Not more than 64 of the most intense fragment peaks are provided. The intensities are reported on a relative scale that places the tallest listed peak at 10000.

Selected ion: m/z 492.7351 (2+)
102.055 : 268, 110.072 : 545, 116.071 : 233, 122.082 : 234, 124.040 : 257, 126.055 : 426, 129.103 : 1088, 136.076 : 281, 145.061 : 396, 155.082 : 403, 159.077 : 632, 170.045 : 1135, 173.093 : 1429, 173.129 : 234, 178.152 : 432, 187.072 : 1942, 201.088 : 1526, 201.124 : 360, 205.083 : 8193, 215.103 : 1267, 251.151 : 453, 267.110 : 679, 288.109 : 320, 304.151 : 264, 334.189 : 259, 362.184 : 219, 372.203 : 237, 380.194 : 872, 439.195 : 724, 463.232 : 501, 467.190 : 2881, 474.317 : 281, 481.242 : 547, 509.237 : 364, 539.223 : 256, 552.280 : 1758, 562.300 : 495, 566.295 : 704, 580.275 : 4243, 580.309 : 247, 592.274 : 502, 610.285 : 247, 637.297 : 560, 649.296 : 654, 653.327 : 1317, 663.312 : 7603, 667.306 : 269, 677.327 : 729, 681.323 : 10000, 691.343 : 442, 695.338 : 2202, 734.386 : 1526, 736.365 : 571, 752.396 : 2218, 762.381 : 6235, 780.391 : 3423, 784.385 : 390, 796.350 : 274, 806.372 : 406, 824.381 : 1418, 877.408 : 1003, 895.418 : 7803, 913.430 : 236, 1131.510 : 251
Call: AEEHLTVDA (prob. 99%)
Modifications: none | Molecular formula: C41H65N11O17 | Error: -0.3 ppm | Intensity explained: 79% | Bonds covered: 7 of 8 | Protein match: ADP-sugar pyrophosphatase (NUDT5, Q9UKK9) | Observed mass: 983.456 Da | Stretches of unproven order: E3-H4
Fragment ions: 205.08 y2+ | 304.15 y3+ | 784.39 y7+ | 913.43 y8+ | 201.09 b2+ | 467.19 b4+ | 580.28 b5+ | 681.32 b6+ | 780.39 b7+ | 895.42 b8+ | 187.07 y2-H2O+ | 663.31 b6-H2O+ | 762.38 b7-H2O+ | 877.41 b8-H2O+ | 173.09 a2+ | 439.20 a4+ | 552.28 a5+ | 653.33 a6+ | 752.40 a7+ | 173.13 internal TV-CO | 201.12 internal TV | 215.10 internal VD | 251.15 internal HL | 267.11 internal EH | 362.18 internal EHL-H2O | 380.19 internal EHL | 481.24 internal EHLT | 509.24 internal EEHL | 102.06 imm E | 110.07 imm H

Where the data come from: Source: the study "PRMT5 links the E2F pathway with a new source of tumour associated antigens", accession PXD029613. Biological source: Homo sapiens. Sample details: strain: HCT116; material: colon cancer cells. Enzyme field: none; sample not digested. Source instrument: Orbitrap Fusion Lumos.